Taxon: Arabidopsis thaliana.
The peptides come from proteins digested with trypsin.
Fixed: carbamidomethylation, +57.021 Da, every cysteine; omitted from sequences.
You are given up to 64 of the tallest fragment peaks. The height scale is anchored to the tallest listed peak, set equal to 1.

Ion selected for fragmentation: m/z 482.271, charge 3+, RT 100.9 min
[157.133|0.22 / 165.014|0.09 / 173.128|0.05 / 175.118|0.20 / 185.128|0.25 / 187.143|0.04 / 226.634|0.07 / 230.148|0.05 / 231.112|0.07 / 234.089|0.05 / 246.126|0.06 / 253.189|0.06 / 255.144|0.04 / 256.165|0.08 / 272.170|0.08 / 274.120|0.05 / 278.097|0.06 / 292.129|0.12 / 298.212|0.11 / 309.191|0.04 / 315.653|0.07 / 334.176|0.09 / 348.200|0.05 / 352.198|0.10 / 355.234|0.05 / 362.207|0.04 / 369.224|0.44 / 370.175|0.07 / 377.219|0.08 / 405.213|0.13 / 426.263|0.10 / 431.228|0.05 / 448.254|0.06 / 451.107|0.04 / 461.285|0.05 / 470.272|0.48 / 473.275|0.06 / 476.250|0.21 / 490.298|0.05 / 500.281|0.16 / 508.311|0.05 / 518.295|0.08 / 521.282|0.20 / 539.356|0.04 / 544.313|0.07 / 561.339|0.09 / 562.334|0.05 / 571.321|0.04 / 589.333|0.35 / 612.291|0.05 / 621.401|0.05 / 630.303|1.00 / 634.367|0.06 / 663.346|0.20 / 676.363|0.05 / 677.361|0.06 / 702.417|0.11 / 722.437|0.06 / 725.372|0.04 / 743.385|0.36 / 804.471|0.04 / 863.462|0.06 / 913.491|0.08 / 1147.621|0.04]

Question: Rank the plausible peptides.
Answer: {"LAIAYGIICTPPR": 0.99}

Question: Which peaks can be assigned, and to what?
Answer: {"175.12": "y(1)", "272.17": "y(2)", "369.22": "y(3)", "470.27": "y(4)", "630.30": "y(5)", "315.65": "y(5)²⁺", "743.39": "y(6)", "913.49": "y(8)", "185.13": "b(2)", "298.21": "b(3)", "589.33": "b(6)", "702.42": "b(7)", "255.14": "y(2)-NH3", "352.20": "y(3)-NH3", "226.63": "y(4)-H2O²⁺", "612.29": "y(5)-H2O", "725.37": "y(6)-H2O", "571.32": "b(6)-H2O", "157.13": "a(2)", "561.34": "a(6)", "246.13": "int IC-CO", "256.17": "int AIA", "274.12": "int IC", "292.13": "int AYG", "334.18": "int YGI", "405.21": "int IAYG"}

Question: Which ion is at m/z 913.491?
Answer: Assignment for m/z 913.491: y(8), i.e. the last 8 residues (GIICTPPR), charge 1+.

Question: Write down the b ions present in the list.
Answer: b2, b3, b6 and b7.

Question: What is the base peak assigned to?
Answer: The peak at m/z 630.303 is y(5): the last 5 residues (CTPPR), charge 1+.

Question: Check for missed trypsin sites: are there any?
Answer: No missed cleavages.